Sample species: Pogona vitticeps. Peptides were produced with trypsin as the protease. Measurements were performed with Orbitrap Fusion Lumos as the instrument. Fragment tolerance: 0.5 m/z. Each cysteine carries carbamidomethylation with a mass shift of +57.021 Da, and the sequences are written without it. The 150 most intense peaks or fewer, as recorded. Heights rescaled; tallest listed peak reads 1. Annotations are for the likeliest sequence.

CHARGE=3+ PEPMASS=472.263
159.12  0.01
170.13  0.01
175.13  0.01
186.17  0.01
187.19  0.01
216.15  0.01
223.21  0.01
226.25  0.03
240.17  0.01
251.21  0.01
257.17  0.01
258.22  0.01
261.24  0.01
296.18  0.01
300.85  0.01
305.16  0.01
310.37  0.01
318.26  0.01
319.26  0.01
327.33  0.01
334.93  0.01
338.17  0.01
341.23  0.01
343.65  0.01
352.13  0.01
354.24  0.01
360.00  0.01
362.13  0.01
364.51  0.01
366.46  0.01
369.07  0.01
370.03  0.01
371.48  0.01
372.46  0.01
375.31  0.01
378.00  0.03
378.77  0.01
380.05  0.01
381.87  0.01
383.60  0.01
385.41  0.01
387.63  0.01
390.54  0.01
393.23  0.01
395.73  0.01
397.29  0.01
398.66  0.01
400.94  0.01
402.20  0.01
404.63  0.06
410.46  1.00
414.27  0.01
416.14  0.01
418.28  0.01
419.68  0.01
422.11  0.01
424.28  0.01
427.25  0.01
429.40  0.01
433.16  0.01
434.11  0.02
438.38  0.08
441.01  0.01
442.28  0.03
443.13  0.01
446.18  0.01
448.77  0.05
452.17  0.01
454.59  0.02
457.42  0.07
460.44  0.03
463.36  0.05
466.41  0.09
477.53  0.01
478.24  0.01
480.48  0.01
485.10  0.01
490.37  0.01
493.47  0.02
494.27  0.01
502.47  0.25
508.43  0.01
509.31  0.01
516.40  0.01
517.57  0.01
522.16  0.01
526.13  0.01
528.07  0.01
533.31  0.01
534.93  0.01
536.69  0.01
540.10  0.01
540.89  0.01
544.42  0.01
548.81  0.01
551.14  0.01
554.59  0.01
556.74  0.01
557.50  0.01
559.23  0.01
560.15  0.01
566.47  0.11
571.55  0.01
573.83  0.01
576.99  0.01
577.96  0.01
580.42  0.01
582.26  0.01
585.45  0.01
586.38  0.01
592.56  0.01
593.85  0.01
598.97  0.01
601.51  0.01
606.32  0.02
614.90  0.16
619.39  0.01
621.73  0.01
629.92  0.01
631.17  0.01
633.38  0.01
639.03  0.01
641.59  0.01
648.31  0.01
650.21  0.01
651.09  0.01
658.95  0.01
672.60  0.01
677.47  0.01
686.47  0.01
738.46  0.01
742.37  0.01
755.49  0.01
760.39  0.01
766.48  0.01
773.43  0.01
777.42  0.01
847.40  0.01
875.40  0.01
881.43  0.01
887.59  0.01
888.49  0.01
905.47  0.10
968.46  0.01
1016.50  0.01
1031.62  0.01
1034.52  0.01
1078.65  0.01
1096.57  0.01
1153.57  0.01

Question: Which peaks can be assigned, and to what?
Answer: 460.44 y4, 438.38 y8(2+), 502.47 y9(2+), 566.47 y10(2+), 378.00 y10(3+), 614.90 y11(2+), 410.46 y11(3+), 448.77 y12(3+), 442.28 y4-H2O, 466.41 parent-H2O(3+), 443.13 y4-H2O+i

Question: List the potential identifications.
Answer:
  ADPKKTASRPTSR (99%)

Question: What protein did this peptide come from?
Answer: Microtubule-actin cross-linking factor 1 isoform X1 (MACF1, A0ABM5ETG1), residues 7625 to 7637.

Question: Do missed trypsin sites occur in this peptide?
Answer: 2, located after K4 and K5.

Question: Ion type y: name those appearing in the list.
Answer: y4, y8, y9, y10, y11 and y12.